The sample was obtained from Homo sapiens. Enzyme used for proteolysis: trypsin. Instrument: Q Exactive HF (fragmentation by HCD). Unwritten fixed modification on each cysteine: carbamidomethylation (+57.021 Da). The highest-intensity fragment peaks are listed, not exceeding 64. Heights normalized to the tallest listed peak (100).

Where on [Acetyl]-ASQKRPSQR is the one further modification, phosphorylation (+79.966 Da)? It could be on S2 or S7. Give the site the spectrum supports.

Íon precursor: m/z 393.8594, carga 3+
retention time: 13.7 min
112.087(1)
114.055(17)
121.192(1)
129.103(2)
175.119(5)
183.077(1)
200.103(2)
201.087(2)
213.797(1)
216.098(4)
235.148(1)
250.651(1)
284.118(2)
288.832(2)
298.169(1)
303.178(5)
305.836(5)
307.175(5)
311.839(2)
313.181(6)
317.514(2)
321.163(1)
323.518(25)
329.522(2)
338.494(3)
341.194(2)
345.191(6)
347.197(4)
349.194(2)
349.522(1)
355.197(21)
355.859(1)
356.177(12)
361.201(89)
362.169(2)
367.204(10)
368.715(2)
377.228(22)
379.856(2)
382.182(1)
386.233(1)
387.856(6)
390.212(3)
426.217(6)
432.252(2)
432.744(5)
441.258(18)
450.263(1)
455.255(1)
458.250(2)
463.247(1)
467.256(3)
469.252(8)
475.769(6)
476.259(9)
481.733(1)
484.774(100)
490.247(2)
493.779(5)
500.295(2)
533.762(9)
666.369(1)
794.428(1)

S7 is the site: [Acetyl]-ASQKRPS[Phospho]QR. It is S7, and not S2, that fits b2 at 201.087, b5²⁺ at 307.175 and y6²⁺ at 426.217.

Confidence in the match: 99%
Labelled peaks: imm. R-NH3 at 112.087, b1 at 114.055, y1 at 175.119, b2-H2O at 183.077, b2 at 201.087, int(SQ) at 216.098, y4²⁺ at 284.118, b5-H2O²⁺ at 298.169, y2 at 303.178, b5²⁺ at 307.175, y5-H3PO4²⁺ at 313.181, y8³⁺ at 356.177, parent-H3PO4³⁺ at 361.201, y5²⁺ at 362.169, y6-H3PO4²⁺ at 377.228, parent-H2O³⁺ at 387.856, b7-H3PO4²⁺ at 390.212, y6²⁺ at 426.217, y7-H3PO4²⁺ at 441.258, y4-H3PO4 at 469.252, y7-NH3²⁺ at 481.733, y8-H3PO4²⁺ at 484.774, y7²⁺ at 490.247, int(SQKR) at 500.295, y8²⁺ at 533.762